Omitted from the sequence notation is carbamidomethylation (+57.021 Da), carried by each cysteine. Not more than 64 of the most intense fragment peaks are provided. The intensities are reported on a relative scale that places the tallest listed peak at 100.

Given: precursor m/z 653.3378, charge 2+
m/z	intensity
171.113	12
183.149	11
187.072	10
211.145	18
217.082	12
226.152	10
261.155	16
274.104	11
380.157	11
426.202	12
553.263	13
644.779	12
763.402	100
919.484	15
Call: IGSEGVPLYENK
ID confidence: 90%
Modified residues: none | Elemental formula: C58H92N14O20 | Precursor error: -0.1 ppm | Matched intensity: 87% | Bonds covered: 5 of 11 | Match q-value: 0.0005 | Stretches of unproven order: I1-G2, S3-E4, G5-V6, P7-L8, Y9-E10, N11-K12
Peak identities: 171.11 = b(2), 183.15 = int PL-CO, 187.07 = int EG, 211.15 = int PL, 217.08 = int SE, 261.16 = y(2), 274.10 = int GSE, 426.20 = b(5)-H2O, 553.26 = y(4), 763.40 = y(6), 919.48 = y(8)

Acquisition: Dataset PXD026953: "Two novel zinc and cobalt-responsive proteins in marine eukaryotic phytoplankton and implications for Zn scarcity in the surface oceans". Conditions of this sample: organism: Thalassiosira pseudonana; strain: CCMP1335; material: whole cells; treatment: cobalt added (no zinc); time: log phase; medium: EDTA-buffered trace metal seawater medium. Proteolysis: trypsin. Run on Q Exactive.